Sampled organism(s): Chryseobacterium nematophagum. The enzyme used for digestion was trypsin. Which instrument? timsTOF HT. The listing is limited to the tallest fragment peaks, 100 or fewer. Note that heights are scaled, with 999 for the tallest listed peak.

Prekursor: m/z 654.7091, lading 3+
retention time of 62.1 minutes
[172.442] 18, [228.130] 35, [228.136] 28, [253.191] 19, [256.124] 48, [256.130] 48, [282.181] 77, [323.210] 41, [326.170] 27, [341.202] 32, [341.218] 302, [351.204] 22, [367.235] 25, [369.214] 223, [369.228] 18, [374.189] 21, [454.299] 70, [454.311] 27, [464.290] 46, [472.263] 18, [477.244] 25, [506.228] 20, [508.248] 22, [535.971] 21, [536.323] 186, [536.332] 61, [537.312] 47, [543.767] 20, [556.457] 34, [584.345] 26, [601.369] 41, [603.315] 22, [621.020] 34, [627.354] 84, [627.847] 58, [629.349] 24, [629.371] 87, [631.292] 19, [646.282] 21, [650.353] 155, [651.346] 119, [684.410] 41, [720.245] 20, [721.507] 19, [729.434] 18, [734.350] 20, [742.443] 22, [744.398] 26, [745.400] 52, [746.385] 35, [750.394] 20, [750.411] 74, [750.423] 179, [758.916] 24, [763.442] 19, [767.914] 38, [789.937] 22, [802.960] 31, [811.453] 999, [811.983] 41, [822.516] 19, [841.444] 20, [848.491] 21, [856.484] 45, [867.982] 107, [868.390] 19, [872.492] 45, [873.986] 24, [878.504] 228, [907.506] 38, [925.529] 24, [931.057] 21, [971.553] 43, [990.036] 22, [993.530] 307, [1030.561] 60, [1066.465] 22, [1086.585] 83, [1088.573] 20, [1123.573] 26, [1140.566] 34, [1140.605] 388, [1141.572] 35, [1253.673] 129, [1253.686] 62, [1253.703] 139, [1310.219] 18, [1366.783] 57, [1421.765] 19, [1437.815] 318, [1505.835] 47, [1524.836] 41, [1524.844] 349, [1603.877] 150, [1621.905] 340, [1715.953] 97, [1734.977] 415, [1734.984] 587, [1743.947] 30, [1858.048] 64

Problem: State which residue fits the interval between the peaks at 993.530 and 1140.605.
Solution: A gap of 147.075 fits phenylalanine (F), residue mass 147.068.

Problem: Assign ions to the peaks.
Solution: b2+ = 228.136, internal PSA = 256.130, b3-H2O+ = 323.210, b3+ = 341.218, internal IPSA = 369.214, y4+ = 536.323, y10++ = 627.354, y5+ = 651.346, y6+ = 750.411, y14++ = 811.453, b8+ = 822.516, y15++ = 867.982, y7+ = 878.504, y8+ = 993.530, y9-NH3+ = 1123.573, y9+ = 1140.605, y10+ = 1253.686, y11+ = 1366.783, y12+ = 1437.815, y13+ = 1524.844, y14-H2O+ = 1603.877, y14+ = 1621.905, y15+ = 1734.977

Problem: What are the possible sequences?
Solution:
1. NLIPSALLFDKVDTFIR	secure

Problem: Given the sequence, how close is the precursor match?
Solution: Using the theoretical m/z of 654.7068, one obtains an error of +3.5 ppm.

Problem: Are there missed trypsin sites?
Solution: Cleavage was missed after K11, for a total of 1.